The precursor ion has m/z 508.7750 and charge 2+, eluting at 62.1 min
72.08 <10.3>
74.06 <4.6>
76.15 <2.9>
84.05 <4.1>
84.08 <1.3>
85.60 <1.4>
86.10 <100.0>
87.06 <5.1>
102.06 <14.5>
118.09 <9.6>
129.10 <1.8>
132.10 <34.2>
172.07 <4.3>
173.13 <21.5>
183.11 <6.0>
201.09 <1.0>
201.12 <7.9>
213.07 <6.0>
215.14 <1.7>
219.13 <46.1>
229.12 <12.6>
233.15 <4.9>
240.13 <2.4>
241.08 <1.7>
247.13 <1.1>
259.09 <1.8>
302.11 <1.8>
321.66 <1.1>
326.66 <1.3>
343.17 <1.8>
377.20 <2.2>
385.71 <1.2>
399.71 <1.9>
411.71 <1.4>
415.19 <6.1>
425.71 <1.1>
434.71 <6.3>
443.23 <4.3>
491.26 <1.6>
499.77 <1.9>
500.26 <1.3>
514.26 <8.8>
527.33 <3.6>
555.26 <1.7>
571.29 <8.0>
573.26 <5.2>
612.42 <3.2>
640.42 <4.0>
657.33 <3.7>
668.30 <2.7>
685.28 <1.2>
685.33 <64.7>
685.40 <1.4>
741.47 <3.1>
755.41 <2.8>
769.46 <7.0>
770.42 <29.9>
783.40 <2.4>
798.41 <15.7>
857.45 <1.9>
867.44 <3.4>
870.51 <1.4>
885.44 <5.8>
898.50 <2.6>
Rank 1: REEVGNISI [0.99]
PTMs: none | Molecular formula: C42H73N13O16 | Calculated monoisotopic mass: 1015.5298 Da | Precursor error: +5.5 ppm | Share of listed intensity explained: 78% | Protein's organism: Homo sapiens | Neutral mass: 1015.535 Da
Interpreted peaks:
imm L/I: 86.10
b6: 685.33
y2: 219.13
y1: 132.10
a7: 770.42
b7: 798.41
imm E: 102.06
internal EV: 229.12
imm V: 72.08
b4: 514.26
b5: 571.29
y2-H2O: 201.12
b8-NH3^2+: 434.71
b3: 415.19
b8: 885.44
imm N: 87.06
internal GN: 172.07
b8^2+: 443.23
imm E-H2O: 84.05
a6: 657.33
b8-H2O: 867.44
b6-NH3: 668.30
a8: 857.45
b7^2+: 399.71
parent-H2O^2+: 499.77
internal EE: 259.09
b6^2+: 343.17
internal EE-H2O: 241.08
parent-NH3^2+: 500.26

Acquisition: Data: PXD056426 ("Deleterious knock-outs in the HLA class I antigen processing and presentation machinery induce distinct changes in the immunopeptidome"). The sample was obtained from Homo sapiens. Experimental condition: strain: HAP1; material: cultured cells; extract: HLA class I immunopeptides (W6/32 immunoprecipitation). The peptides under study were measured in the absence of a protease digestion step. Spectra were acquired by HCD fragmentation; the instrument was Q Exactive HF.